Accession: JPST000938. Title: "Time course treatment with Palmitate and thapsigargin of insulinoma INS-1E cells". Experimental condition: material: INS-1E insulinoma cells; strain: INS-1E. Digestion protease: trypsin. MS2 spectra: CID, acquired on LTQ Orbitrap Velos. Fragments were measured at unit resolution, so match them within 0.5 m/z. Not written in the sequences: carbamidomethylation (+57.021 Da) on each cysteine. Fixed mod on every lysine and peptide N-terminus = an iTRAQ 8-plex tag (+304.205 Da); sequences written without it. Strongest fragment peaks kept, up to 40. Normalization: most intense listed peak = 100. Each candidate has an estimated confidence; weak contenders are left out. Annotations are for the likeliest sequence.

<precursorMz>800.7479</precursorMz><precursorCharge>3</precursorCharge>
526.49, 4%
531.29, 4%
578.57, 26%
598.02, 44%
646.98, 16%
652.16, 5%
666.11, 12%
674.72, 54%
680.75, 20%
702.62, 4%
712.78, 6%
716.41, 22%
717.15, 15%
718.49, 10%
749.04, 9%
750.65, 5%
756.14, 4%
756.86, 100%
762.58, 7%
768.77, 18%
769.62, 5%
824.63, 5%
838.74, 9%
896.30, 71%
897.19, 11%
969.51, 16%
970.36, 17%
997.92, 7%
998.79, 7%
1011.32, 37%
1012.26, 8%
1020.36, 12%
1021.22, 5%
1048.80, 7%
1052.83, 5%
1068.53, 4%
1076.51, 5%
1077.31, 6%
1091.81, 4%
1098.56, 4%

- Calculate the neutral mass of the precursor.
  (m/z − 1.00728) × 3 = 2399.222 Da.

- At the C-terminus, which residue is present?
  Aspartate, written D.

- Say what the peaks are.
  896.30 = b9²⁺; 598.02 = b9³⁺; 1011.32 = b11-H2O²⁺; 578.57 = b4²⁺; 716.41 = b6²⁺; 969.51 = y8 or b10²⁺; 646.98 = b10³⁺; 1020.36 = b11²⁺; 838.74 = b8²⁺; 1076.51 = b12²⁺; 1098.56 = y9

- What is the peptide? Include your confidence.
  FRKDFEPFDFTLDD
Probability: 99%

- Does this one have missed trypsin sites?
  Yes: after R2 and K3 (2 in all).

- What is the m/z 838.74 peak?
  The peak at m/z 838.74 belongs to b8²⁺, i.e. the first 8 residues (FRKDFEPF), charge 2+.